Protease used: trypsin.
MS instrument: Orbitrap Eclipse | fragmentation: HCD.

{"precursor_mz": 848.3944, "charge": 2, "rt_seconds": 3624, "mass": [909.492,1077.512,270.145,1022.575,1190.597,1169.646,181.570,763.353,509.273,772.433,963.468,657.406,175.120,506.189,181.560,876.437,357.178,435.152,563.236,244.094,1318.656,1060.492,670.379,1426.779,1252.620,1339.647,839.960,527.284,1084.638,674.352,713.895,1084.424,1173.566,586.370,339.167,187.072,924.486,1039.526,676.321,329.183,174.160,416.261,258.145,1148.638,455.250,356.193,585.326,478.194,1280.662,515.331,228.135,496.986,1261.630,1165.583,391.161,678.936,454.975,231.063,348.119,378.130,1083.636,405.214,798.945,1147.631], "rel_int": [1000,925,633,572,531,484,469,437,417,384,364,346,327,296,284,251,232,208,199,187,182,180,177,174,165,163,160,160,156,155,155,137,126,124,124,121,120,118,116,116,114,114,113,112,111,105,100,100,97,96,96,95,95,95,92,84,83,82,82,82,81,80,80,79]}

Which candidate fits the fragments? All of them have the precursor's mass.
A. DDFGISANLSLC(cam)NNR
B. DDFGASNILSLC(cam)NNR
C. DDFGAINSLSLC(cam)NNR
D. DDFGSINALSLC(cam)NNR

C fits best. b and y ions that find a matching peak: 10 for A, 12 for B, 14 for C and 10 for D.

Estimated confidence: secure, 99%
Annotated peaks:
1077.512 → y9
1190.597 → y10
763.353 → y6
963.468 → y8
175.120 → y1
506.189 → b5
876.437 → y7
435.152 → b4
563.236 → y4
1318.656 → y12
1060.492 → y9-NH3
1173.566 → y10-NH3
676.321 → y5
356.193 → int(GAIN)
478.194 → a5
1261.630 → y11
391.161 → int(DFGA)
231.063 → b2
378.130 → b3